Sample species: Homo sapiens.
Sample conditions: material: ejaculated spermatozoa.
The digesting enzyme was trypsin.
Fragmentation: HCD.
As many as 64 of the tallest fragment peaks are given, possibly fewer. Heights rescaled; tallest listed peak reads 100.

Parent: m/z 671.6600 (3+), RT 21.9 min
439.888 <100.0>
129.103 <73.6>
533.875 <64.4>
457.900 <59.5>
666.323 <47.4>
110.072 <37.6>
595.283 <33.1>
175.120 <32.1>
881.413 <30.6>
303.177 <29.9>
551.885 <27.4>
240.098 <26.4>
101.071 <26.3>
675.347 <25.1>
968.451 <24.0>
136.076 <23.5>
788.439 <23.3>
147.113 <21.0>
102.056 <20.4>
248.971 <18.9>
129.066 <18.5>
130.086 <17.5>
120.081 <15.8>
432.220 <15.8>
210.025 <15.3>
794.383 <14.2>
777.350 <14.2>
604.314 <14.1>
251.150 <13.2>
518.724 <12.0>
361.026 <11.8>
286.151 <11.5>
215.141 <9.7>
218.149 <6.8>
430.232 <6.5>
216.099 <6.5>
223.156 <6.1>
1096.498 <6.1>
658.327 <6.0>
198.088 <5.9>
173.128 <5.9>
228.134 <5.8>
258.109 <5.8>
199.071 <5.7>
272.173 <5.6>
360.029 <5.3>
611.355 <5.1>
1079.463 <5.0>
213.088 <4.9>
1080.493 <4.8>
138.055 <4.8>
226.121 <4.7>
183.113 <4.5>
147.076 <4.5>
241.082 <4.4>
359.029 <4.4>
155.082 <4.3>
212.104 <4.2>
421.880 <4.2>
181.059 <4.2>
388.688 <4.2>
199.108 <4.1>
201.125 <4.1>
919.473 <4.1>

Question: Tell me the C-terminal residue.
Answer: It is arginine (R).

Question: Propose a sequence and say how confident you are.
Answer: KTM(ox)NLAIEQSSQAYEQR
Conf.: confident, 99%

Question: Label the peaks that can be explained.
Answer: y5 666.323 | y4 595.283 | y1 175.120 | y7 881.413 | y2 303.177 | imm. Q 101.071 | b6 675.347 | y8 968.451 | imm. Y 136.076 | b7 788.439 | imm. E 102.056 | y3 432.220 | y6 794.383 | y6-NH3 777.350 | b5 604.314 | y2-NH3 286.151 | y9 1096.498 | b6-NH3 658.327 | b6-CH4SO 611.355 | y9-NH3 1079.463 | y6-H2O++ 388.688

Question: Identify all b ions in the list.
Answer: b5, b6 and b7.

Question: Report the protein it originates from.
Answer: Coiled-coil domain-containing protein 63 (CCDC63, Q8NA47), residues 208 to 224.

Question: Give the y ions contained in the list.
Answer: y1, y2, y3, y4, y5, y6, y7, y8 and y9.